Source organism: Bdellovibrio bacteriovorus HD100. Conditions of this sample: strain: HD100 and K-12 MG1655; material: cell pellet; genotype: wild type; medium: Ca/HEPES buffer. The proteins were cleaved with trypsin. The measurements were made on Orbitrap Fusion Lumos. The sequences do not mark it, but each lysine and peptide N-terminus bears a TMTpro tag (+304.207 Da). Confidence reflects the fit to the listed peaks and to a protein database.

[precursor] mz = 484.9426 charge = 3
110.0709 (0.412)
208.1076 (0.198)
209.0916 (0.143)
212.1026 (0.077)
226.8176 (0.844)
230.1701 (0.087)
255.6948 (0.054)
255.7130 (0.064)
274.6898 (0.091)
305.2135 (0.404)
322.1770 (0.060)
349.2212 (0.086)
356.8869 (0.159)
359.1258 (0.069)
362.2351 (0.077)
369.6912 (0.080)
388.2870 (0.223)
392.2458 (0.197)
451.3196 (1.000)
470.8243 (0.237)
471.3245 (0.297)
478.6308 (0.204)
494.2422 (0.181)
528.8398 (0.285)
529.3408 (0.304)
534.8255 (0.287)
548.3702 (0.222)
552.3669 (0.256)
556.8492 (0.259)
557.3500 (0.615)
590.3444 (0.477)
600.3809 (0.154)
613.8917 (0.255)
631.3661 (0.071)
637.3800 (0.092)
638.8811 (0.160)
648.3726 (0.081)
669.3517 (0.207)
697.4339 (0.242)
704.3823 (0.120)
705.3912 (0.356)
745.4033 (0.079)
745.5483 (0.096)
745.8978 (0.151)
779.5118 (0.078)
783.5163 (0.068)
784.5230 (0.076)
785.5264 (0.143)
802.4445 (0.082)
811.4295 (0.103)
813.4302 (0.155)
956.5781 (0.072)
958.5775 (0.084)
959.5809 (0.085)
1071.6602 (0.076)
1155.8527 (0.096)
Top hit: SYNSPAILQR - probable
PTMs: only the fixed ones; Calculated monoisotopic mass: 1451.8057 Da; Precursor error: +0.2 ppm; Bonds covered: 5 of 9; Source protein: Phosphoenolpyruvate carboxylase (ppc, Q6MQ73); Species: Bdellovibrio bacteriovorus
Peak assignments:
y4	529.3408
y5	600.3809
y6	697.4339
y6++	349.2212
b1	392.2458
b3	669.3517
whole tag	305.2135